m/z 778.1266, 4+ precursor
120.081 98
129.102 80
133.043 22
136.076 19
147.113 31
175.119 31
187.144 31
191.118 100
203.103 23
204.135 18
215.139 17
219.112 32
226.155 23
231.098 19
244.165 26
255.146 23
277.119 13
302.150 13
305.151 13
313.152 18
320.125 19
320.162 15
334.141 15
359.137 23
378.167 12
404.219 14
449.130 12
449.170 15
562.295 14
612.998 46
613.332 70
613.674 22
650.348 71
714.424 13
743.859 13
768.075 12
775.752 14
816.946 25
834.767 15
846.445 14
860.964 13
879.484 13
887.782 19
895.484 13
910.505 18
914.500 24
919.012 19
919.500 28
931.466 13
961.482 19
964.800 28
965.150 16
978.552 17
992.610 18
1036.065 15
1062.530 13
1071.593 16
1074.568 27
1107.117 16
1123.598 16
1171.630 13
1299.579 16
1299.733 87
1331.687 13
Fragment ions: y1 +K 147.11, y2 +G 204.14, y7 846.45, y8 +D 961.48, y9 +L 1074.57, y11^2 +PK 650.35, y16^2 914.50, y17^2 +K 978.55, y18^2 +D 1036.07, y19^2 +A 1071.59, y23^3 887.78, b2 +AF 219.11, b3 +T 320.16, y1-H2O 129.10, b3-H2O 302.15, a2 191.12, int. FTE 378.17, int. C(+57.02)C(+57.02)Q 449.13, imm F 120.08, imm C(cam) 133.04
Hits:
1) AFTEC(+57.02)C(+57.02)QAADKAAC(+57.02)LLPKLDELRDEGK | 90%
Theoretical neutral mass: 3108.4678 Da
Bonds covered: 13 of 26
Protein match: Albumin (ALB, P02768)
Protein's organism: Homo sapiens
Measured neutral mass: 3108.477 Da
Residues the ladder does not order: A1-F2, C5-A8, A12-L16, P17-K18, E21-E25

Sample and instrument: Sample from Homo sapiens. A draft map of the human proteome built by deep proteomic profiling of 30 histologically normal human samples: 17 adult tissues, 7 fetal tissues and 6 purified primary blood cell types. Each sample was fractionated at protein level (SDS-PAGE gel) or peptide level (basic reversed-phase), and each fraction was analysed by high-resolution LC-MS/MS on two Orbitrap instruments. Recorded for this sample: clinical group: histologically normal; time: fetal; material: gut; extract: basic reversed-phase peptide fractionation; method: basic reversed-phase fractionation, LTQ Orbitrap Elite; fraction: 22. These are HCD spectra.